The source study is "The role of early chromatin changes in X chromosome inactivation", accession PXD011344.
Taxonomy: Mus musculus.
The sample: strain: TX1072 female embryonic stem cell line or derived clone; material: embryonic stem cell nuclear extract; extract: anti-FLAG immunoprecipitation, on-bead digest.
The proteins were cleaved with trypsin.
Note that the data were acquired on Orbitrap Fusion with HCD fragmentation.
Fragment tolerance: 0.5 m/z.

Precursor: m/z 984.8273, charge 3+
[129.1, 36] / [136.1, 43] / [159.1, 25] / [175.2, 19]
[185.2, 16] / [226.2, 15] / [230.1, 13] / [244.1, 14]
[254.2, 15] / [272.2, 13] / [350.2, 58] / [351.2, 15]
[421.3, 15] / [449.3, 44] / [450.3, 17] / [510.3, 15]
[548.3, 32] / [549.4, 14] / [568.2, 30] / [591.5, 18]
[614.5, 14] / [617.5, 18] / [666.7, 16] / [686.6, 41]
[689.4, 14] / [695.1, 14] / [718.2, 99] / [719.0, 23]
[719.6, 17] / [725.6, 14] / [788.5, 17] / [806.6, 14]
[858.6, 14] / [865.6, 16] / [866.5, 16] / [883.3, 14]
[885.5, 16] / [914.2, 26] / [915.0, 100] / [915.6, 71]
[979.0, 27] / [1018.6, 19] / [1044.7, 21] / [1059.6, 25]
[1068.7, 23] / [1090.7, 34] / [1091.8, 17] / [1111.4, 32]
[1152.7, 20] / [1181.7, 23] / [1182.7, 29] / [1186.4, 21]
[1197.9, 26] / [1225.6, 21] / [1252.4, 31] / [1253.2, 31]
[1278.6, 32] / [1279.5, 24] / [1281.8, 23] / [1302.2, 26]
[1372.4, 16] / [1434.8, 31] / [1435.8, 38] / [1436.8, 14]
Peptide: VIHVVTSEMDN(+0.98)YEPGVYTEKVLEATK
Conf.: less likely
Other contenders: VIHVVTSEMDNYEPGVYTEKVLEATK with an M+1 precursor - less likely
Deamidation and a 13C precursor both add about 1 Da.
Observed mass: 2951.460 Da
Fragment ions for the leading candidate: 788.5 y7 | 1018.6 y9 | 1181.7 y10 | 591.5 y10(2+) | 1434.8 y13 | 718.2 y13(2+) | 1044.7 y18(2+) | 1152.7 y20(2+) | 1302.2 y23(2+) | 914.2 y24(3+) | 350.2 b3 | 449.3 b4 | 548.3 b5 | 865.6 b8 | 129.1 y1-18 | 230.1 y2-18 | 185.2 a2 | 421.3 a4 | 136.1 immonium Y | 351.2 b3 iso1 | 450.3 b4 iso1 | 549.4 b5 iso1